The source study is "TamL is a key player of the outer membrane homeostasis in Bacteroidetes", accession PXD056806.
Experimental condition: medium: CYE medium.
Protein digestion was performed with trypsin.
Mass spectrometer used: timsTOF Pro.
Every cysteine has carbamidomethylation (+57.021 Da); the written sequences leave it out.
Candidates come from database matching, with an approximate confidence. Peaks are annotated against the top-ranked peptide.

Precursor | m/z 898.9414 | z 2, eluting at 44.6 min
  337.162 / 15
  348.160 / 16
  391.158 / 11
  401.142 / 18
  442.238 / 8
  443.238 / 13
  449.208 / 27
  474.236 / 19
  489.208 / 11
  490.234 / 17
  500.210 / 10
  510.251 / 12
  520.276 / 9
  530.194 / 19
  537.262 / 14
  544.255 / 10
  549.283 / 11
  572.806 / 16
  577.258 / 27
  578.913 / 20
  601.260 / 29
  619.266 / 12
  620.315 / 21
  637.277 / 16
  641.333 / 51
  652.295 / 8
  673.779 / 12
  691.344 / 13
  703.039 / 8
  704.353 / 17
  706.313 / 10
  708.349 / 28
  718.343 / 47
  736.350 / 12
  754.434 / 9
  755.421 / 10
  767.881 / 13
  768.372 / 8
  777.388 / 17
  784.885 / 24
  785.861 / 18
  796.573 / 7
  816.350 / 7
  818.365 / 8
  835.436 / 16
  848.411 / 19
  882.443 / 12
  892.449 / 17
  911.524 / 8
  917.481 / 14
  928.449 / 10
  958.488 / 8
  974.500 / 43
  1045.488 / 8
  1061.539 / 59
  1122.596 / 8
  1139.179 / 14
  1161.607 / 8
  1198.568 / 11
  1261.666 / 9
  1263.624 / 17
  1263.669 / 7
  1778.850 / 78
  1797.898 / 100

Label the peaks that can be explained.
internal-QAH = 337.162; y4+ = 442.238; b4+ = 449.208; b6-H2O+ = 619.266; b6+ = 637.277; y6+ = 641.333; a7+ = 708.349; b7-H2O+ = 718.343; b7+ = 736.350; y15++ = 784.885; y8+ = 917.481; y9+ = 974.500; y10+ = 1061.539; y12+ = 1261.666

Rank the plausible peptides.
EVYGSTVSGYIAQAHSK
How sure: 0.99

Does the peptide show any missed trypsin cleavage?
None were missed.

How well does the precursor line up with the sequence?
The deviation from the calculated m/z of 898.9443 is -3.2 ppm.